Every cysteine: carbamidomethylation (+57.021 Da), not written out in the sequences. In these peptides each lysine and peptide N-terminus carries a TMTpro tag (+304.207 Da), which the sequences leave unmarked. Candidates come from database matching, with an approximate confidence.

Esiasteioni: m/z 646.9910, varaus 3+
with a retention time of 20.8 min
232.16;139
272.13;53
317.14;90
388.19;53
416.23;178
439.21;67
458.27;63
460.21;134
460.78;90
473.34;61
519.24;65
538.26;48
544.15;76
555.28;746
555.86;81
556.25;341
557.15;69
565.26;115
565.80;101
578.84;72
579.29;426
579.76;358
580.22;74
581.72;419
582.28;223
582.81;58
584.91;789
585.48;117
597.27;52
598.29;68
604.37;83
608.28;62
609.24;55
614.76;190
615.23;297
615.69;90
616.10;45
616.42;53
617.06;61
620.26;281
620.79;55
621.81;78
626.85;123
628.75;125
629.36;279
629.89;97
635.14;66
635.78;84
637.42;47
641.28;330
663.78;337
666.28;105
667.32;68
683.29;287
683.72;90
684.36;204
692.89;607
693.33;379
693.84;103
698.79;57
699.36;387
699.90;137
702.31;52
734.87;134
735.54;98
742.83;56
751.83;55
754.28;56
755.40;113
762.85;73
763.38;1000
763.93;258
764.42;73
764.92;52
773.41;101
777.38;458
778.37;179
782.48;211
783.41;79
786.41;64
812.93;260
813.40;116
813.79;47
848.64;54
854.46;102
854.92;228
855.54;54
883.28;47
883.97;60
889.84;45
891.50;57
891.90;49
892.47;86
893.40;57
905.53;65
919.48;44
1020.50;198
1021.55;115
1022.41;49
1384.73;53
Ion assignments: 232.16 [y2], 458.27 [y4], 555.28 [y5], 683.29 [y6], 919.48 [y8], 460.21 [y8^2], 581.72 [y11^2], 777.38 [b5], 905.53 [b7], 1020.50 [b8], 579.29 [b9^2], 628.75 [b10^2], 1384.73 [b11], 692.89 [b11^2], 854.92 [b14^2], 538.26 [y5-NH3], 666.28 [y6-NH3], 773.41 [y15-H2O^2], 620.26 [b10-NH3^2 or b10-H2O^2], 782.48 [y7 or y15^2], 641.28 [p-H2O^3], 778.37 [b5 isotope], 1021.55 [b8 isotope]
Possible sequences:
  ASAQDAGDHVQPPEGR, 99%
Modified residues: only the fixed ones | Molecular formula: C74[13C]7H128N24[15N]2O29 | Calculated mass: 1937.9516 Da | Precursor mass error: -0.2 ppm | Share of listed intensity explained: 35% | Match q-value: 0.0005 | Protein's organism: Homo sapiens | Measured neutral mass: 1937.951 Da | Order taken from the database: A1-D5, A6-G7, P13-E14, G15-R16

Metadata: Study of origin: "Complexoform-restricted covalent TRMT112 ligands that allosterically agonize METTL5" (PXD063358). The sample was taken from Homo sapiens. Chemical proteomic (activity-based protein profiling) study of bicyclopyrrolidine acrylamide stereoprobes to find proteins they engage stereoselectively in human cancer cells, leading to a TRMT112 ligand that acts only in the METTL5 complex. These runs are fractions of one TMT multiplex from protein-directed ABPP in Ramos cells pretreated with non-alkyne competitors or DMSO and then with stereomatched alkyne probes. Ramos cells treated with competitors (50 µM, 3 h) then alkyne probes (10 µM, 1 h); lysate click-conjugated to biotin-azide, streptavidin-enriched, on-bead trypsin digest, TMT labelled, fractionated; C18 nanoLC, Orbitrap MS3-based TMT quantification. Protein cleavage by trypsin. Fragmentation mode: CID. Fragment tolerance: 0.5 m/z.